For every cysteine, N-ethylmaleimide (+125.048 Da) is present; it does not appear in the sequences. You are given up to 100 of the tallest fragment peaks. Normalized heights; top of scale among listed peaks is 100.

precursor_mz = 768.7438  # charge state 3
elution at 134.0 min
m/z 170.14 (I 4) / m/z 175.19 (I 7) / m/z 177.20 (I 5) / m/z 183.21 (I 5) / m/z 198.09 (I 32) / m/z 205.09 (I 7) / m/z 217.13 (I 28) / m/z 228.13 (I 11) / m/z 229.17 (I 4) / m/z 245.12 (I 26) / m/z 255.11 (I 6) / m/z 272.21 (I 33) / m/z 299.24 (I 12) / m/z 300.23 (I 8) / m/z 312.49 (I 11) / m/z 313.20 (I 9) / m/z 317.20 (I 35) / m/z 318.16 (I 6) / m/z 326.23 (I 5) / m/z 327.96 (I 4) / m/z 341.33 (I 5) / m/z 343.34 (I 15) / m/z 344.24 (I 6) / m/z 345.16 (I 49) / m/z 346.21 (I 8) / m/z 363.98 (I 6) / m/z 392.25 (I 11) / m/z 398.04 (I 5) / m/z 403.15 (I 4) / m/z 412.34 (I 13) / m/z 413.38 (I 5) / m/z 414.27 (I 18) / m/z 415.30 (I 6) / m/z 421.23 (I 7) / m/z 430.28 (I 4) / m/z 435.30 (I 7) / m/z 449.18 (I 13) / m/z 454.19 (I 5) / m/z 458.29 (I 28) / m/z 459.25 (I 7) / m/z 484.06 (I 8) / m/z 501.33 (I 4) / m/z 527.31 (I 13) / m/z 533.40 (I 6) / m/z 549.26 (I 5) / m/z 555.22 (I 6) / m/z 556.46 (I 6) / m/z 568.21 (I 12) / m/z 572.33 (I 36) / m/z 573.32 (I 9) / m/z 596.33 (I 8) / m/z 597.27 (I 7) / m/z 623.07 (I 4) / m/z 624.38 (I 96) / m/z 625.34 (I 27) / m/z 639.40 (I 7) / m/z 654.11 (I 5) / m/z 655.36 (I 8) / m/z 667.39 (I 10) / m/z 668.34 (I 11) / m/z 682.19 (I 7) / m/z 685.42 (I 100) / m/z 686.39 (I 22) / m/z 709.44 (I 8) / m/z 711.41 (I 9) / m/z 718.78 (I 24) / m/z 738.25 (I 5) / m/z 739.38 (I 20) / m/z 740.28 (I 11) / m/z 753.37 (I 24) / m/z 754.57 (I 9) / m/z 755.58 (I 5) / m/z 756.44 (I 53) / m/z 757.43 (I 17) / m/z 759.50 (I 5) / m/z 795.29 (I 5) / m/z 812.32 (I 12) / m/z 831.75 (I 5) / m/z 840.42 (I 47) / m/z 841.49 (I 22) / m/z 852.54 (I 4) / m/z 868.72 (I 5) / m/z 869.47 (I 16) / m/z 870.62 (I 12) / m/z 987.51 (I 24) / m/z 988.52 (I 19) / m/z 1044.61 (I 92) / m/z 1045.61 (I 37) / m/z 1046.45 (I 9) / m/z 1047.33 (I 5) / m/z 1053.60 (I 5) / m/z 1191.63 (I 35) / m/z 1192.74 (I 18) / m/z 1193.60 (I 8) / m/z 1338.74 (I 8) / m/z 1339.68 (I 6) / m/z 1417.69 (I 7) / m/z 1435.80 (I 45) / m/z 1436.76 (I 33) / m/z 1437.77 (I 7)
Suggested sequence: (+26.02)-NGFLNLALPFFGFSEPLAAPR
Assignment confidence: 80%
What each peak is:
  175.19 y1 +R
  272.21 y2 +P
  414.27 y4 +AA
  527.31 y5 +L
  624.38 y6 +P
  753.37 y7 +E
  840.42 y8 +S
  987.51 y9 +F
  1044.61 y10 +G
  1191.63 y11 +F
  596.33 y11^2+
  1338.74 y12 +F
  1435.80 y13 +P
  718.78 y13^2+
  198.09 b2 +(+26.02)-NG
  345.16 b3 +F
  458.29 b4 +L
  572.33 b5 +N
  685.42 b6 +L
  756.44 b7 +A
  869.47 b8 +L
  326.23 y3-17
  667.39 b6-18
  668.34 b6-17
  739.38 b7-17
  852.54 b8-17
  170.14 a2
  317.20 a3
  430.28 a4
  343.34 y3 or b6^2+
  415.30 y4 M+1
  459.25 b4 M+1
  573.32 b5 M+1
  625.34 y6 M+1
  686.39 b6 M+1
  740.28 b7-17 M+1
  757.43 b7 M+1
  841.49 y8 M+1
  988.52 y9 M+1
  1045.61 y10 M+1
  1192.74 y11 M+1
  1339.68 y12 M+1
  1436.76 y13 M+1

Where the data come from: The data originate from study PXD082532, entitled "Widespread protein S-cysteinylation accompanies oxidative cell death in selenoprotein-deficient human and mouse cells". Species listed for the study: Homo sapiens and Mus musculus. Experimental condition: extract: in-gel tryptic digest. The protease here was trypsin. MS/MS on Orbitrap Fusion Lumos, fragmentation by HCD. Expect fragment mass errors of up to 0.5 m/z.